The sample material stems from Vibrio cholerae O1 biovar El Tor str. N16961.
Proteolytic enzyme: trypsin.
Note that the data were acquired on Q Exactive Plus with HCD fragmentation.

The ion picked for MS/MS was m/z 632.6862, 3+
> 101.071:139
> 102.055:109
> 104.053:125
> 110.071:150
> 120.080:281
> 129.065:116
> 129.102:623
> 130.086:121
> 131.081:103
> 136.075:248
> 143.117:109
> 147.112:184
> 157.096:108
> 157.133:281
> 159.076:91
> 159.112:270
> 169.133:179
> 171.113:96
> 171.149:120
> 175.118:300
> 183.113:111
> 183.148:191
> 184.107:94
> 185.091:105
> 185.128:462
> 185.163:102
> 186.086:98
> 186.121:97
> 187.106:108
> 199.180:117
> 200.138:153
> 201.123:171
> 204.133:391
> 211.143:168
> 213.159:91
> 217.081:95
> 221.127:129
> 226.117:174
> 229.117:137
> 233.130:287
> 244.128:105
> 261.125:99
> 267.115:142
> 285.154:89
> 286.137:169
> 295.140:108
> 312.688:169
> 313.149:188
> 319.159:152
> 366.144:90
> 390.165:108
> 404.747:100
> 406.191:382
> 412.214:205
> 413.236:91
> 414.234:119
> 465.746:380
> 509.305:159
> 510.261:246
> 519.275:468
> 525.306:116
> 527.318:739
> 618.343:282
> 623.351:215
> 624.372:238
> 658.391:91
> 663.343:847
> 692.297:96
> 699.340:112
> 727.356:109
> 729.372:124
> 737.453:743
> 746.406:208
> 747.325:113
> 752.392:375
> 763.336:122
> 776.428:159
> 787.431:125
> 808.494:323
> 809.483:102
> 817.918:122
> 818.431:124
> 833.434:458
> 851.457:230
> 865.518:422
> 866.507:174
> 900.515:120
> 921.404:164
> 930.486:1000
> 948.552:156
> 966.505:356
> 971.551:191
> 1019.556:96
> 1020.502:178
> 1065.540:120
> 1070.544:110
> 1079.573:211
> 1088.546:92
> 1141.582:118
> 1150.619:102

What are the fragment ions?
147.112: y1+; 204.133: y2+; 319.159: y3+; 406.191: y4+; 519.275: y5+; 618.343: y6+; 746.406: y7+; 833.434: y8+; 930.486: y9+; 465.746: y9++; 1088.546: y11+; 186.121: b2+; 414.234: b4+; 527.318: b5+; 624.372: b6+; 312.688: b6++; 737.453: b7+; 808.494: b8+; 404.747: b8++; 865.518: b9+; 129.102: y1-H2O+; 130.086: y1-NH3+; 187.106: y2-NH3+; 729.372: y7-NH3+; 1070.544: y11-H2O+; 1141.582: y12-H2O+; 509.305: b5-H2O+; 948.552: b10-H2O+; 286.137: internal GLD; 295.140: internal PSQ-H2O; 313.149: internal PSQ; 101.071: imm Q

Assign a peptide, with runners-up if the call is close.
1. KGLDLPIAGTPSQVISDGK (confident, 99%)